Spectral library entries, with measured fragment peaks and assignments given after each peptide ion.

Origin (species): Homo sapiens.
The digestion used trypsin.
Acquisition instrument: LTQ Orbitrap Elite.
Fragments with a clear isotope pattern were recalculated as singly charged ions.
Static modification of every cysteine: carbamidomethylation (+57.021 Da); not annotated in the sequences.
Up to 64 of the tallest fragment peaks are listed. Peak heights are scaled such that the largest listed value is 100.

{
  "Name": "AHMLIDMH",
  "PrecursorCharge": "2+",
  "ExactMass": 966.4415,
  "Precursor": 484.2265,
  "mz": [110.071, 120.081, 126.055, 129.066, 136.076, 136.087, 143.119, 144.066, 147.077, 153.066, 156.077, 166.062, 170.093, 171.077, 175.119, 181.109, 187.108, 187.145, 189.087, 192.077, 197.129, 199.072, 209.103, 212.103, 215.140, 217.082, 217.137, 223.072, 240.098, 249.160, 257.161, 258.109, 269.108, 274.187, 277.154, 284.161, 287.117, 312.156, 319.168, 328.199, 330.167, 340.144, 345.225, 402.146, 451.742, 453.229, 456.020, 456.255, 466.708, 474.267, 474.745, 515.229, 610.299, 612.384, 620.304, 628.314, 637.330, 681.346, 709.435, 750.413, 750.420, 759.355, 760.344, 896.416],
  "height": [10, 2, 4, 8, 10, 1, 1, 17, 3, 1, 15, 3, 2, 4, 10, 5, 2, 3, 24, 5, 1, 11, 17, 1, 2, 20, 1, 1, 4, 8, 2, 3, 3, 2, 2, 7, 8, 21, 1, 2, 3, 7, 16, 3, 2, 2, 1, 2, 2, 44, 1, 1, 1, 7, 2, 3, 100, 2, 49, 51, 3, 5, 2, 5],
  "ion": ["imm H", "", "", "", "", "", "", "", "", "", "y1", "", "", "", "", "a2", "", "", "", "", "", "", "b2", "", "", "", "", "", "", "", "", "", "y2-H2O", "", "", "", "y2", "", "", "", "", "b3", "", "y3", "", "b4", "", "", "", "", "", "y4", "y5-H2O", "", "", "y5", "", "b6", "", "", "", "y6", "", "y7"]
}
Est. probability: 99%